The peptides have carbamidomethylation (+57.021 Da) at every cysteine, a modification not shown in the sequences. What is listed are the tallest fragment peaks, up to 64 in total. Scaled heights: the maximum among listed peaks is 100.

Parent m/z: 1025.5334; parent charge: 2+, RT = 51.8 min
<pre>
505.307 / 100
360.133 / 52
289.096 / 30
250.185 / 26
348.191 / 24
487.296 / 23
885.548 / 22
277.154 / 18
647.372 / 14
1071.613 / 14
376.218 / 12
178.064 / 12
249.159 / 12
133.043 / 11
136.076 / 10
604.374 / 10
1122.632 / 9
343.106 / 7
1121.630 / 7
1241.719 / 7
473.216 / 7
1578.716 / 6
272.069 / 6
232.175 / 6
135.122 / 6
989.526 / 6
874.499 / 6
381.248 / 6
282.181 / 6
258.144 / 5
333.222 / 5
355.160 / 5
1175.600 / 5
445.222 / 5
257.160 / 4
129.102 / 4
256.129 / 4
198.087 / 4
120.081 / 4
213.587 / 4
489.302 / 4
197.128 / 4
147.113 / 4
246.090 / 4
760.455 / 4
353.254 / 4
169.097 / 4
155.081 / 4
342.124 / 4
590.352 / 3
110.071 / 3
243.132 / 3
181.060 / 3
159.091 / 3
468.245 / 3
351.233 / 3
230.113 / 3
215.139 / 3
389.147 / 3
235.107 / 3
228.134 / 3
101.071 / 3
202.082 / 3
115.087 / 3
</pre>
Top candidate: IYAMNSEGLGEPALVPGTPK[Label:13C(6)]
Conf.: high, 90%
Not ruled out: none
Formula: C85[13C]6H146N22O29S | Precursor error: -1.2 ppm | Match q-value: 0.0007 | Protein match: Titin (Ttn, A2ASS6) | Organism: Mus musculus
Peaks accounted for:
<pre>
505.307 / 100 (y5)
360.133 / 52 (n/a)
289.096 / 30 (n/a)
250.185 / 26 (y2)
348.191 / 24 (b3)
487.296 / 23 (y5-H2O)
885.548 / 22 (y9)
277.154 / 18 (b2)
647.372 / 14 (n/a)
1071.613 / 14 (y11)
376.218 / 12 (n/a)
178.064 / 12 (n/a)
249.159 / 12 (a2)
133.043 / 11 (n/a)
136.076 / 10 (immonium Y)
604.374 / 10 (y6)
1122.632 / 9 (n/a)
343.106 / 7 (n/a)
1121.630 / 7 (n/a)
1241.719 / 7 (y13)
473.216 / 7 (n/a)
1578.716 / 6 (n/a)
272.069 / 6 (n/a)
232.175 / 6 (y2-H2O)
135.122 / 6 (y1-H2O)
989.526 / 6 (n/a)
874.499 / 6 (n/a)
381.248 / 6 (internal PALV)
282.181 / 6 (internal PAL)
258.144 / 5 (n/a)
333.222 / 5 (y3-H2O)
355.160 / 5 (internal GEPA)
1175.600 / 5 (n/a)
445.222 / 5 (n/a)
257.160 / 4 (n/a)
129.102 / 4 (n/a)
256.129 / 4 (internal PGT)
198.087 / 4 (n/a)
120.081 / 4 (n/a)
213.587 / 4 (n/a)
489.302 / 4 (n/a)
197.128 / 4 (internal VP)
147.113 / 4 (n/a)
246.090 / 4 (internal MN)
760.455 / 4 (n/a)
353.254 / 4 (n/a)
169.097 / 4 (internal PA)
155.081 / 4 (internal PG)
342.124 / 4 (n/a)
590.352 / 3 (n/a)
110.071 / 3 (n/a)
243.132 / 3 (n/a)
181.060 / 3 (n/a)
159.091 / 3 (n/a)
468.245 / 3 (n/a)
351.233 / 3 (y3)
230.113 / 3 (n/a)
215.139 / 3 (n/a)
389.147 / 3 (n/a)
235.107 / 3 (internal YA)
228.134 / 3 (internal GLG)
101.071 / 3 (n/a)
202.082 / 3 (internal NS)
115.087 / 3 (n/a)
</pre>

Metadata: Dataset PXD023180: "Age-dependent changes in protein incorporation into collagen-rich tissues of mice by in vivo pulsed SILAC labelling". Species sampled: Mus musculus. Recorded for this sample: treatment: pulsed SILAC heavy lysine diet. Proteolytic enzyme: trypsin. Ion dissociation was performed by HCD.